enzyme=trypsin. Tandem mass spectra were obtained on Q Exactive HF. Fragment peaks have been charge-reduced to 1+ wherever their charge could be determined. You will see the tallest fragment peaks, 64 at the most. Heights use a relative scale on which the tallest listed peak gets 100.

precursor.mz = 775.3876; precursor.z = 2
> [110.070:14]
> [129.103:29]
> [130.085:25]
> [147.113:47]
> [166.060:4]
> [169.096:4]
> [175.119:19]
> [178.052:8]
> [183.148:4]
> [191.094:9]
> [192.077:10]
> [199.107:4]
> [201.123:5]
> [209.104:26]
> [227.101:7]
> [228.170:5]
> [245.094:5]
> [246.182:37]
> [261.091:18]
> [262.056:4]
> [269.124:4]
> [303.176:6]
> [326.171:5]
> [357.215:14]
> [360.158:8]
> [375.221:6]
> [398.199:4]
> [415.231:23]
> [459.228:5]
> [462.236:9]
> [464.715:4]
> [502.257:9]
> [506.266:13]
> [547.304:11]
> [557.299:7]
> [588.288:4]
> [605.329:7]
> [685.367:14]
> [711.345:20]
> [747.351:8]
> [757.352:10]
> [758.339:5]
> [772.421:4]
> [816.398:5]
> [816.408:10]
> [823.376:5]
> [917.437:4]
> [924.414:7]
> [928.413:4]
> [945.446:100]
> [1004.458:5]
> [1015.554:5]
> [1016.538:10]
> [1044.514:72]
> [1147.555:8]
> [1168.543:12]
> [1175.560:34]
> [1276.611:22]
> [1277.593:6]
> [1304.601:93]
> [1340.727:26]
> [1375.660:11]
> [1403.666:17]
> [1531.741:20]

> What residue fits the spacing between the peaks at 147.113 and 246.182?
A residue mass of 99.068, that of valine (V), matches the observed gap of 99.069.

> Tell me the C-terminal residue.
Lysine, written K.

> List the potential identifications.
RLTGEQMEVMEVK [very strong]

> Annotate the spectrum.
147.113 [y1 +K] | 246.182 [y2 +V] | 375.221 [y3 +E] | 506.266 [y4 +M] | 605.329 [y5 +V] | 557.299 [b5] | 685.367 [b6 +Q] | 816.408 [b7 +M] | 945.446 [b8 +E] | 1044.514 [b9 +V] | 1175.560 [b10 +M] | 588.288 [b10++] | 1304.601 [b11 +E] | 1403.666 [b12 +V] | 129.103 [y1-H2O] | 130.085 [y1-NH3] | 228.170 [y2-H2O] | 357.215 [y3-H2O] | 1375.660 [y12-H2O] | 928.413 [b8-NH3] | 464.715 [b8-NH3++] | 1276.611 [a11] | 261.091 [internal ME] | 360.158 [internal MEV] | 459.228 [internal VMEV]